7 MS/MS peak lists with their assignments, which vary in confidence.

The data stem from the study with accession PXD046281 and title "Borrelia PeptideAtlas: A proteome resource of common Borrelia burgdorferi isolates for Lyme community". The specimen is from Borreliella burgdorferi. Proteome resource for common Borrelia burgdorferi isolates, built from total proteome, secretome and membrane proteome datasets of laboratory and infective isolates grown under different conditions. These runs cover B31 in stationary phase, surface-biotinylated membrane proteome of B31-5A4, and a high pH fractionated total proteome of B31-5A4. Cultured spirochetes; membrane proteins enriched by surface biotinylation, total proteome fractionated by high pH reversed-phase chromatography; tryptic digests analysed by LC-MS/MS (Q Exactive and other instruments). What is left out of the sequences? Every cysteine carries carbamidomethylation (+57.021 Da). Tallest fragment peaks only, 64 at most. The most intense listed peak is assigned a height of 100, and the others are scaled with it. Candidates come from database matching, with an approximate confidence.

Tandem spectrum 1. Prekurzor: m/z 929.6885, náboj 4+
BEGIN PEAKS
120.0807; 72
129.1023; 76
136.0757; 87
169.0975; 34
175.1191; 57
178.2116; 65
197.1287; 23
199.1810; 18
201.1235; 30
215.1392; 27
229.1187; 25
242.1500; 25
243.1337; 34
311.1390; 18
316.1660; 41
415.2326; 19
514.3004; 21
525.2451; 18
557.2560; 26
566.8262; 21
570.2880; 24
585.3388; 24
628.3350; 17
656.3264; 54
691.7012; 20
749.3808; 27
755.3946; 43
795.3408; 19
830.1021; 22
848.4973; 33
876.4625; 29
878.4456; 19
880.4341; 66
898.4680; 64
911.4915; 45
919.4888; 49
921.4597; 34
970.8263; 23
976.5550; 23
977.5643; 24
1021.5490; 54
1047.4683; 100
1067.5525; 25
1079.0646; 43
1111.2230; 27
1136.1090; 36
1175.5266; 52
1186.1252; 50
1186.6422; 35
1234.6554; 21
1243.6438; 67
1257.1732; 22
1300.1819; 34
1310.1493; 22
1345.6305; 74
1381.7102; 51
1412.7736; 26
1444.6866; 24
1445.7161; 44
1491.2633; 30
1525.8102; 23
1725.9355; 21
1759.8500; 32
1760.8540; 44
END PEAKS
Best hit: unidentified

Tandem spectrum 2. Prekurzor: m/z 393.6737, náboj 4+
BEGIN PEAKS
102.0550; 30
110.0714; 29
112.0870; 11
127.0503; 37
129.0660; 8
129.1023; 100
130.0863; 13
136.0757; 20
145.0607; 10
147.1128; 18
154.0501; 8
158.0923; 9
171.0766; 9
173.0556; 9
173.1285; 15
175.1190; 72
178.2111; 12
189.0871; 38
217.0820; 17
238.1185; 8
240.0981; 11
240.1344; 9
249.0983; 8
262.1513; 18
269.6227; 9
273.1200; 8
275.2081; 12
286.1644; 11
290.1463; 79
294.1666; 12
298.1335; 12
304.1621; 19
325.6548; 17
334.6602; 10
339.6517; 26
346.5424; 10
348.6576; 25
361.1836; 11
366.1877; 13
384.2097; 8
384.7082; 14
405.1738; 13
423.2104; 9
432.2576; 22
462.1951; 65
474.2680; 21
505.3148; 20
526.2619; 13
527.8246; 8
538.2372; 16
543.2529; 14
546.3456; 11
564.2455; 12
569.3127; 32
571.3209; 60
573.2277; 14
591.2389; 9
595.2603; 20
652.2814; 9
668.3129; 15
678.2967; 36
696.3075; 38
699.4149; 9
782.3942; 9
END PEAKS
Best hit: RHEN(+0.98)GTIN(+0.98)GEGDDR
ID confidence: fairly high, 90%
Competing matches: nothing close
Precursor mass error: +3.1 ppm
Share of listed intensity explained: 43%
Marked peaks:
imm(E) 102.0550
imm(H) 110.0714
imm(R-NH3) 112.0870
y1-NH3 158.0923
y1 175.1190
b4^2+ 269.6227
y2-NH3 273.1200
y2 290.1463
b2 294.1666
b5^2+ 298.1335
b6-H2O^2+ 339.6517
b6^2+ 348.6576
y3 405.1738
b3 423.2104
y4 462.1951
b4 538.2372
y5-H2O 573.2277
y5 591.2389
b5 595.2603
a6 668.3129
b6-H2O 678.2967
b6 696.3075

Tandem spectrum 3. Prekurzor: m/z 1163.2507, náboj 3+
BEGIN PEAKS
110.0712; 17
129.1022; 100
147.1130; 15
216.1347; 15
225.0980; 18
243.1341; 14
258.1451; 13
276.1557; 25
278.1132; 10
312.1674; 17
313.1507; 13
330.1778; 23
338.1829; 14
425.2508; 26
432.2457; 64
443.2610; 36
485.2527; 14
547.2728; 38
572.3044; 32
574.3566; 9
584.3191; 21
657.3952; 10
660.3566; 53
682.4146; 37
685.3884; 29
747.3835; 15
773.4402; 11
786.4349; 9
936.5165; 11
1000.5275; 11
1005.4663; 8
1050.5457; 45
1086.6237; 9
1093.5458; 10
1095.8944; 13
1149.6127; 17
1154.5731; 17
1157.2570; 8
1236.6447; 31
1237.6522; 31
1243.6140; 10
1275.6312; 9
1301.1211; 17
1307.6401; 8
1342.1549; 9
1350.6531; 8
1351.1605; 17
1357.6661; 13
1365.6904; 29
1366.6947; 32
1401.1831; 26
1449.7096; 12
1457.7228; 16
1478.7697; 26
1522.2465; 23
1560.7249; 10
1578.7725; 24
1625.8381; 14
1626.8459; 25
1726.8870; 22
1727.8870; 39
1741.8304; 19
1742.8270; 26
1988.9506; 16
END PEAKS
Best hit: no reliable match

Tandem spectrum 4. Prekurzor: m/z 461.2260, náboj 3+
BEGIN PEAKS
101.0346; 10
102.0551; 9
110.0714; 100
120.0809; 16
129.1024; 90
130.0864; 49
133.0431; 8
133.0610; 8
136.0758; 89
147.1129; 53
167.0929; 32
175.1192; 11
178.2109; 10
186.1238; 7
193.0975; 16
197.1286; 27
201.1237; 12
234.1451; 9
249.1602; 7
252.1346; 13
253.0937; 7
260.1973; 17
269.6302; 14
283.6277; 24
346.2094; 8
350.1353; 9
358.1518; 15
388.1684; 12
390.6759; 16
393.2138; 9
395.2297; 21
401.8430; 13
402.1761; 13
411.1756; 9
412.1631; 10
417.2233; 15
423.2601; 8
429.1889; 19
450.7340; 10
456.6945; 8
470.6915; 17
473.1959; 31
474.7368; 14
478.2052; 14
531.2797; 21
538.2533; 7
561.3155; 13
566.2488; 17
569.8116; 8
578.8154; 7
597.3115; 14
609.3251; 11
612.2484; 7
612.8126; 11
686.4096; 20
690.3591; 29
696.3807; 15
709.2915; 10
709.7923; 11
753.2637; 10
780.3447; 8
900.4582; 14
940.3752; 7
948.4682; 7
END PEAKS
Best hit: (+42.01)-GGYLDHVNHAGAK isolated at M+1
ID confidence: high, 99%
Competing matches: nothing close
Share of listed intensity explained: 43%
Marked peaks:
imm(H) 110.0714
y1-H2O 129.1024
y1-NH3 130.0864
imm(Y) 136.0758
y1 147.1129
y2-NH3 201.1237
y4 346.2094
y8^2+ 417.2233
y9^2+ 474.7368
y10^2+ 531.2797
y6 597.3115
y11^2+ 612.8126
y7 696.3807
y9 948.4682

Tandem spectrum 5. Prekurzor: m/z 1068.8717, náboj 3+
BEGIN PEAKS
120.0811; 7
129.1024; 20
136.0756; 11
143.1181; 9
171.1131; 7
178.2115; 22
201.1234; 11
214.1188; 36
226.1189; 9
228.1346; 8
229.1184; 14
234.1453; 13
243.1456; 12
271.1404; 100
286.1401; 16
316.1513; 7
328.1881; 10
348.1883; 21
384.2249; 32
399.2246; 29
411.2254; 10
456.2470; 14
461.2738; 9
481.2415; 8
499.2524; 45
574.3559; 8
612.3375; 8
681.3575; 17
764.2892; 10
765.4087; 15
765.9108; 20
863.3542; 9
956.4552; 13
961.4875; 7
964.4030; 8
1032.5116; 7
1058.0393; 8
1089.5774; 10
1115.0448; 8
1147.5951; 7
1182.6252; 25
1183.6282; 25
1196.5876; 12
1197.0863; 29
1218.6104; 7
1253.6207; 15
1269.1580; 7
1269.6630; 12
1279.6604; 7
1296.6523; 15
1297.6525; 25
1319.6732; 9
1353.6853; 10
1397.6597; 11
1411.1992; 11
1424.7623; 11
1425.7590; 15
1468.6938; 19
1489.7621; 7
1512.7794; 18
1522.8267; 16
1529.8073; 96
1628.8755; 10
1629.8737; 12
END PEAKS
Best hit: not identified

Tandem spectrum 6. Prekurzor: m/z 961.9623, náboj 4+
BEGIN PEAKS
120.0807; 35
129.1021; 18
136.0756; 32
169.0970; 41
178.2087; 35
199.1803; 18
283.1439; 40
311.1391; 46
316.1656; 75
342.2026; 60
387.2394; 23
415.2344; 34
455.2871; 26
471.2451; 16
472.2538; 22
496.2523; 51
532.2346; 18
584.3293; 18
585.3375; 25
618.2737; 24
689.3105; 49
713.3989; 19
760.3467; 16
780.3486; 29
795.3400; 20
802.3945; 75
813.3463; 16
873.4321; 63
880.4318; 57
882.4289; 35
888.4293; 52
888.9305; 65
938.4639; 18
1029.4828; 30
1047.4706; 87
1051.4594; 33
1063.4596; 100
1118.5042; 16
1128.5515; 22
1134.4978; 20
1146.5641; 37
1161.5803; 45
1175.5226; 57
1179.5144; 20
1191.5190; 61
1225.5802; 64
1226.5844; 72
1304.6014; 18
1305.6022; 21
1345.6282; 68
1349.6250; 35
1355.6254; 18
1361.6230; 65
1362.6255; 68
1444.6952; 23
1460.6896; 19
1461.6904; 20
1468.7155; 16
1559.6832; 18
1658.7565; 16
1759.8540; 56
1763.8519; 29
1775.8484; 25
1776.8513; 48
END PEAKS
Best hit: no confident match

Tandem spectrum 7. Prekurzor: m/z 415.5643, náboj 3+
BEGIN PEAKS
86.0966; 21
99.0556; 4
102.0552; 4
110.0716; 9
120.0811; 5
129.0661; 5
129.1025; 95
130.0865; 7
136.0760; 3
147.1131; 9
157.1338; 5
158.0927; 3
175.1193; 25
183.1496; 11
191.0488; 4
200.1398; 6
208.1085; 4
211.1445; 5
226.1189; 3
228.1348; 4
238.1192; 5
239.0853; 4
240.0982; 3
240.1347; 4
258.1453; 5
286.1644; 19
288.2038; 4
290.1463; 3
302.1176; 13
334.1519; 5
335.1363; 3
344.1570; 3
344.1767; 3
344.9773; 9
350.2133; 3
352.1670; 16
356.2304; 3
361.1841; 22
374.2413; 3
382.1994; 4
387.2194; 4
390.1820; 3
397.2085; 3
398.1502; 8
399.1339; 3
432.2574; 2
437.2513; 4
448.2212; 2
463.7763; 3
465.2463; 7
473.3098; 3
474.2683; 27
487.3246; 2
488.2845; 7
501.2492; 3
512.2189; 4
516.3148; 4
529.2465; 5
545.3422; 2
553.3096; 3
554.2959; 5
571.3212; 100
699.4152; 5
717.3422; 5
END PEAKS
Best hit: (+42.01)-M(+15.99)KNIKPLADR isolated at M+1
ID confidence: fairly high, 85%
Competing matches: (+42.01)-M(+15.99)KN(+0.98)IKPLADR, very low, 5%
Share of listed intensity explained: 47%
Marked peaks, taking the likeliest candidate:
imm(L/I) 86.0966
y1-NH3 158.0927
y1 175.1193
int(PL-CO) 183.1496
int(NI-CO) 200.1398
int(PL) 211.1445
int(NI) 228.1348
y5^2+ 286.1644
y2 290.1463
y3-NH3 344.1570
y6^2+ 350.2133
int(KNI) 356.2304
y3 361.1841
int(PLAD) 397.2085
y8^2+ 463.7763
y4 474.2683
y5-H2O 553.3096
y5-NH3 554.2959
y5 571.3212
y6 699.4152